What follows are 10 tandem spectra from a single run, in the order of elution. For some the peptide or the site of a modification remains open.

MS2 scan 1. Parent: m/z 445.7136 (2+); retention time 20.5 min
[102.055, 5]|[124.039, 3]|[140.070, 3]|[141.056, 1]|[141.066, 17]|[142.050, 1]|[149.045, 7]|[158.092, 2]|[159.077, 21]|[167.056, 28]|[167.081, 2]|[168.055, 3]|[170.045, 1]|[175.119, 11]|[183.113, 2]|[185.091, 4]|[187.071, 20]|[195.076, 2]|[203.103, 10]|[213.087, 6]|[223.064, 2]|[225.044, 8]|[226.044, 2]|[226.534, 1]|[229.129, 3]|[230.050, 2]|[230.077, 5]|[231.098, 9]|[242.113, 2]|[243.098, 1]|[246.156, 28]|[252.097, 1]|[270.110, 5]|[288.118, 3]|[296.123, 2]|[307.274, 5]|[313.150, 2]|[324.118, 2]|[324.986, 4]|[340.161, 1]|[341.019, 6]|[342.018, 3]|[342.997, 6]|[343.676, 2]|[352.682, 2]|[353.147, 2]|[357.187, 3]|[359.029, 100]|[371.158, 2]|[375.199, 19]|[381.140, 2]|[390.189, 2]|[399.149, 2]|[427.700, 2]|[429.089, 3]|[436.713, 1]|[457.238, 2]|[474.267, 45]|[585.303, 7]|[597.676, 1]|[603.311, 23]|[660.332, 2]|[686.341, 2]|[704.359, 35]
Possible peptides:
- TEGEEVAR (90%)
- TEGEVEAR (5%)
Precursor error: -1.7 ppm
Share of listed intensity explained: 32%
Bonds covered: 5 of 7
Matched peaks for the first candidate:
102.055	imm E
158.092	y1-NH3
175.119	y1
203.103	a2
213.087	b2-H2O
229.129	y2-NH3
231.098	b2
246.156	y2
270.110	b3-H2O
288.118	b3
399.149	b4-H2O
436.713	precursor-H2O++
457.238	y4-NH3
474.267	y4
585.303	y5-H2O
603.311	y5
660.332	y6

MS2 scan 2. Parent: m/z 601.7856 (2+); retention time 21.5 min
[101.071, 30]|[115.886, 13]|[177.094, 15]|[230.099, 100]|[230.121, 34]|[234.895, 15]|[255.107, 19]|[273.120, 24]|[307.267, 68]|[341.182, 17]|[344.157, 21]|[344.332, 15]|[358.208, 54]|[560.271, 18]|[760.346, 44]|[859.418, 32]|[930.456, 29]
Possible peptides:
- GSQAVEASDPNK (90%)
Precursor error: -0.7 ppm
Share of listed intensity explained: 52%
Bonds covered: 5 of 11
Protein's organism: Ixodes ricinus
Matched peaks:
101.071	imm Q
255.107	b3-H2O
273.120	b3
341.182	y3-NH3
344.157	b4
358.208	y3
560.271	y5
760.346	y7
859.418	y8
930.456	y9

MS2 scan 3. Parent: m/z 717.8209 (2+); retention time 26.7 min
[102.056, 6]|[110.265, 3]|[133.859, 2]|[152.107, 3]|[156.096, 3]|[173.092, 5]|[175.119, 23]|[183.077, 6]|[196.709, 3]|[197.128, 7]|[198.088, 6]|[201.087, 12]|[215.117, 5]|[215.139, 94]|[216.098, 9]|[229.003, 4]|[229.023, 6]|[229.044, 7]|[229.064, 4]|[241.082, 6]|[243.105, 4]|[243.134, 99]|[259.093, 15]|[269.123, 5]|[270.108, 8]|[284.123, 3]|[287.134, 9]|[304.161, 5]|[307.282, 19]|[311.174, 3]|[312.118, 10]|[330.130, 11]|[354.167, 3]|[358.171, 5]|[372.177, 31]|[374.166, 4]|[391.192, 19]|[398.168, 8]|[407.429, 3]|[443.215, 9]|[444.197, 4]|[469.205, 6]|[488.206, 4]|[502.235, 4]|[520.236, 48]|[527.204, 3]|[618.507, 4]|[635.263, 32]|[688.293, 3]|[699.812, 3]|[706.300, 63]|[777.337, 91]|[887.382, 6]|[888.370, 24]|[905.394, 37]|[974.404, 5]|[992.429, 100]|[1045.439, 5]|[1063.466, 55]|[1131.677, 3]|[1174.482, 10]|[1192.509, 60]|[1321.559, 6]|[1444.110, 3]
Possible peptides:
- LEEASQAADESER (99%)
Precursor error: +0.2 ppm
Share of listed intensity explained: 86%
Bonds covered: 12 of 12
Matched peaks:
102.056	imm E
173.092	internal EA-CO
175.119	y1
183.077	internal EA-H2O
198.088	internal SQ-H2O
201.087	internal EA
215.139	a2
216.098	internal SQ
241.082	internal EE-H2O
243.134	b2
259.093	internal EE
287.134	y2-NH3
304.161	y2
312.118	internal EEA-H2O
330.130	internal EEA
354.167	b3-H2O
358.171	internal ASQA
372.177	b3
374.166	y3-NH3
391.192	y3
443.215	b4
444.197	y8-H2O++
488.206	y9-NH3++
520.236	y4
635.263	y5
688.293	y6-H2O
706.300	y6
777.337	y7
887.382	y8-H2O
888.370	y8-NH3
905.394	y8
992.429	y9
1063.466	y10
1192.509	y11
1321.559	y12

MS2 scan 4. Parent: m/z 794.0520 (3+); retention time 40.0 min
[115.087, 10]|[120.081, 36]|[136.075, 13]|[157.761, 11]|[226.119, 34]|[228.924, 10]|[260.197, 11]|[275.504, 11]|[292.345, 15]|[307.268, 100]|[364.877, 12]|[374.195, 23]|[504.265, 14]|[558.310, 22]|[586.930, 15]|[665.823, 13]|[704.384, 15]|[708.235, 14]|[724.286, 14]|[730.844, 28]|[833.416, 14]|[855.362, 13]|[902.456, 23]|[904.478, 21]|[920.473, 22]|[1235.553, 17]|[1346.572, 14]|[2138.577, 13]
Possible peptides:
- VHHIAQSFPQSDEAESLDELK (90%)
Precursor error: -0.0 ppm
Share of listed intensity explained: 55%
Bonds covered: 9 of 20
Matched peaks:
120.081	imm F
226.119	internal PQ
260.197	y2
374.195	b3
504.265	y4
558.310	b5
665.823	b12-NH3++
704.384	y6
730.844	y13++
833.416	y7
902.456	b8-H2O
904.478	y8
920.473	b8
1235.553	y11
1346.572	y12-NH3

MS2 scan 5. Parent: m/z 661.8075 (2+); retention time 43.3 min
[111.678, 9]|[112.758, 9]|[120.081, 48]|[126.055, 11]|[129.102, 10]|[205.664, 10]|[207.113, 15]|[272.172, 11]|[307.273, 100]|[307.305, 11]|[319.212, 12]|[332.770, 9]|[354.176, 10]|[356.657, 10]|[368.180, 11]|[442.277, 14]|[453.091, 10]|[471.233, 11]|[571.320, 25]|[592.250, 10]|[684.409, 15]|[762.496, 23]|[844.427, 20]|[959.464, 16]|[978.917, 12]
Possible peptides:
- FSEDC(cam)LEGLPR (99%)
Precursor error: +2.4 ppm
Share of listed intensity explained: 40%
Bonds covered: 6 of 10
Protein's organism: Ixodes ricinus
Matched peaks:
120.081	imm F
207.113	a2
272.172	y2
442.277	y4
471.233	y8-H2O++
571.320	y5
684.409	y6
844.427	y7
959.464	y8

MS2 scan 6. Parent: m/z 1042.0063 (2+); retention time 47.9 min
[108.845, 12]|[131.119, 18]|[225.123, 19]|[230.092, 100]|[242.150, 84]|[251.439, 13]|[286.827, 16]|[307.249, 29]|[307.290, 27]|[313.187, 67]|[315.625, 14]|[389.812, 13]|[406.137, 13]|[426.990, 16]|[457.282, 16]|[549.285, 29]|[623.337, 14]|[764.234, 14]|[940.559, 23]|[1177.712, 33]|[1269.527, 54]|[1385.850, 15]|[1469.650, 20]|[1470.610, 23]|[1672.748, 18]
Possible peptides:
- LQAVTTSLSC(cam)ENMVC(cam)TLR (90%)
Precursor error: +3.5 ppm
Share of listed intensity explained: 39%
Bonds covered: 5 of 17
Matched peaks:
225.123	b2-NH3
242.150	b2
313.187	b3
549.285	y4
1269.527	y10
1469.650	y12

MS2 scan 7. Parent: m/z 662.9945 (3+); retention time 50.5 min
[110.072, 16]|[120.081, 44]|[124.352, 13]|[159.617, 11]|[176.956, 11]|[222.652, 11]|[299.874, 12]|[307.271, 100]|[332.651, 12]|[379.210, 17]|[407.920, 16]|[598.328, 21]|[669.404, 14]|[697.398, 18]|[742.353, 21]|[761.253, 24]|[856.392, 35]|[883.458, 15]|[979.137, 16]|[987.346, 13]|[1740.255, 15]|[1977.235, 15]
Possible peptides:
- ERAQLVADTFNSFEGFR (90%)
Precursor error: +1.1 ppm
Share of listed intensity explained: 39%
Bonds covered: 6 of 16
Matched peaks:
120.081	imm F
379.210	y3
598.328	b5
669.404	a6
697.398	b6
742.353	y6
856.392	y7
883.458	b8

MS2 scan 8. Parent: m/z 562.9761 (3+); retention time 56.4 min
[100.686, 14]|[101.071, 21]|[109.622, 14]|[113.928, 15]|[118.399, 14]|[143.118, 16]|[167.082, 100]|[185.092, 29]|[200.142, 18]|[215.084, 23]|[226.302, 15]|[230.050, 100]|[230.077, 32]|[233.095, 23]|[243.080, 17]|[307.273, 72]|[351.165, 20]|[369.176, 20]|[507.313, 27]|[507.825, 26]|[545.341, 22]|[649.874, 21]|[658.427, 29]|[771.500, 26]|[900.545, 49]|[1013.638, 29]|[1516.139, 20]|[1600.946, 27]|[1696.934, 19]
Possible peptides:
- EMQDGILELIRLEK (90%)
Precursor error: +2.5 ppm
Share of listed intensity explained: 28%
Bonds covered: 5 of 13
Matched peaks:
101.071	imm Q
233.095	a2
243.080	b2-H2O
507.313	y8++
545.341	y4
658.427	y5
771.500	y6
900.545	y7
1013.638	y8

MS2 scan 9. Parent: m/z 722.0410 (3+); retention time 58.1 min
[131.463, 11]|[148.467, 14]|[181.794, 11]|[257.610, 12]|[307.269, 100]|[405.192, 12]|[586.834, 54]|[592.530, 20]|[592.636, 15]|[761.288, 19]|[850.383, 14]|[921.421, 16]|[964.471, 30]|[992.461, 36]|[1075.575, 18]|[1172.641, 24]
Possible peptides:
- TRFAC(cam)VDAAPPVEIFALMR (60%)
- something else (40%)
Matched peaks:
586.834	y10++
850.383	b7
921.421	b8
992.461	b9
1172.641	y10

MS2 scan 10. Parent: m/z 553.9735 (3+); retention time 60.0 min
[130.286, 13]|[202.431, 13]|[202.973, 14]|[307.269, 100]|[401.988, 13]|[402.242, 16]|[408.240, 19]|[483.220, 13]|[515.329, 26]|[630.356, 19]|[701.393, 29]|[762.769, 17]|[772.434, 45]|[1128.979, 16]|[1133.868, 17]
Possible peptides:
- LGGATFEVLAADLVQR (90%)
Precursor error: -0.3 ppm
Share of listed intensity explained: 36%
Bonds covered: 5 of 15
Matched peaks:
402.242	y3
515.329	y4
630.356	y5
701.393	y6
772.434	y7

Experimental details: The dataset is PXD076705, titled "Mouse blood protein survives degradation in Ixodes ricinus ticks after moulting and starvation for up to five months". Sample organism: Ixodes ricinus. The study asks whether mouse blood proteins taken up by Ixodes ricinus larvae persist through moulting into nymphs and during later starvation, which is relevant to alpha-Gal sensitisation by ticks. Larvae were fed on mice and moulted into nymphs, and pooled nymphs were analysed at 0, 10 and 20 weeks of starvation. Unfed larvae served as the negative control. Protein digestion was performed with trypsin. Measured on Q Exactive HF (HCD).